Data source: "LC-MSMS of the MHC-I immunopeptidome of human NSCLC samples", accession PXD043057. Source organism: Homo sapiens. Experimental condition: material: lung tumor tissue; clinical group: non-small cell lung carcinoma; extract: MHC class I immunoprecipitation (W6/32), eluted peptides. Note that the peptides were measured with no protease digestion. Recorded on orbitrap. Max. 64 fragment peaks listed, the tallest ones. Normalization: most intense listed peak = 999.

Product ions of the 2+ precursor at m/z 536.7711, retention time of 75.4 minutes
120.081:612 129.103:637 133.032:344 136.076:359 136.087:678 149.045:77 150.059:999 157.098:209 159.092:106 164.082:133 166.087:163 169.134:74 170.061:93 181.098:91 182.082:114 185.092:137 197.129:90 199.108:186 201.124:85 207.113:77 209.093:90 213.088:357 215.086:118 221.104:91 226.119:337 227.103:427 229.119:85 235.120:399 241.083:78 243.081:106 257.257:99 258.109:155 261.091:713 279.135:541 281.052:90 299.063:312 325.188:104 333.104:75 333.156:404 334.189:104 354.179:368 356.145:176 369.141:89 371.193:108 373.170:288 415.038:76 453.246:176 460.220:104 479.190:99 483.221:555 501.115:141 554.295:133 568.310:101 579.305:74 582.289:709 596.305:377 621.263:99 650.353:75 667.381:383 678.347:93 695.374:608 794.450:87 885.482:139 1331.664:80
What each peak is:
y1 150.059
b2 197.129
b3 325.188
b4 453.246
b5 582.289
b6 695.374
b7 794.450
y2-H2O 261.091
b6-NH3 678.347
a2 169.134
a5 554.295
a6 667.381
PQQ internal 354.179
QEL internal 371.193
PQQE internal 483.221
PQQEL internal 596.305
Sequence: VPQQELVEM
ID confidence: high, 99%
PTMs: none | Calculated mass: 1071.5270 Da | Species: Homo sapiens | Measured neutral mass: 1071.528 Da | Order not shown by the fragments: V1-P2